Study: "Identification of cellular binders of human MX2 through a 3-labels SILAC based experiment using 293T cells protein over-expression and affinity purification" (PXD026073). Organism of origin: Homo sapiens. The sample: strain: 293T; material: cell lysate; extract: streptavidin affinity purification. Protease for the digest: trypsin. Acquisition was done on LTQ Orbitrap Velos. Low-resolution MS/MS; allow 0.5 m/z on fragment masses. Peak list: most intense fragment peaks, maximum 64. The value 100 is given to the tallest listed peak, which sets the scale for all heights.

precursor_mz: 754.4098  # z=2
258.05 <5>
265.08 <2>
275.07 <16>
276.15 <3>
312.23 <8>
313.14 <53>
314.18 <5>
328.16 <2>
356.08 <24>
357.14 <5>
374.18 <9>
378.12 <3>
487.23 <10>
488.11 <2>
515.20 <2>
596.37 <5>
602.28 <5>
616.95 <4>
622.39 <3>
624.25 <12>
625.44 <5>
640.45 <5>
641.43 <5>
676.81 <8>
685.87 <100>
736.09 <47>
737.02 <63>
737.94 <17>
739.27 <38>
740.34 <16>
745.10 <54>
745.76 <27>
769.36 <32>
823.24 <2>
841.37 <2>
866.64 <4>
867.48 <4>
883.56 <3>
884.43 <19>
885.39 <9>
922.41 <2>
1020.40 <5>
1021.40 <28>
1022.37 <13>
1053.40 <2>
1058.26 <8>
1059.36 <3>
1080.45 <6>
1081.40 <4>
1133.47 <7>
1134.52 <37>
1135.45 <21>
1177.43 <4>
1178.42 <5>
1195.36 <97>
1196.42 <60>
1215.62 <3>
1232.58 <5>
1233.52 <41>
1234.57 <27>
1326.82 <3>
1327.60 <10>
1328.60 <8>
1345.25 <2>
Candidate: HHVLHDQNVDK[+4.0251]R[+6.0201]
Confidence: 0.99
Mods: a SILAC label on K11 and a heavy SILAC label on R12
Elemental formula: C57[13C]6H96[2H]4N24O19
Backbone bonds with an ion: 10 of 11
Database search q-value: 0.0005
Source protein: 2-oxoglutarate dehydrogenase complex component E1 (OGDH, Q02218)
Protein positions: 687-698
Species: Homo sapiens
Precursor neutral mass: 1506.805 Da
Order taken from the database: N8-V9
Annotation:
* 258.05 = b2-NH3
* 275.07 = b2
* 313.14 = y2
* 356.08 = b3-H2O
* 357.14 = b3-H2O M+1
* 374.18 = b3
* 487.23 = b4
* 488.11 = b4 M+1
* 596.37 = a5
* 624.25 = b5
* 625.44 = b5 M+1
* 641.43 = y5
* 676.81 = y11-H2O²⁺
* 685.87 = y11²⁺
* 739.27 = b6
* 740.34 = b6 M+1
* 745.10 = precursor-H2O²⁺
* 769.36 = y6
* 884.43 = y7
* 885.39 = y7 M+1
* 1021.40 = y8
* 1022.37 = y8 M+1
* 1080.45 = b9
* 1081.40 = b9 M+1
* 1134.52 = y9
* 1135.45 = y9 M+1
* 1177.43 = b10-H2O
* 1178.42 = b10-NH3
* 1195.36 = b10
* 1196.42 = b10 M+1
* 1215.62 = y10-H2O
* 1233.52 = y10
* 1234.57 = y10 M+1
* 1327.60 = b11
* 1328.60 = b11 M+1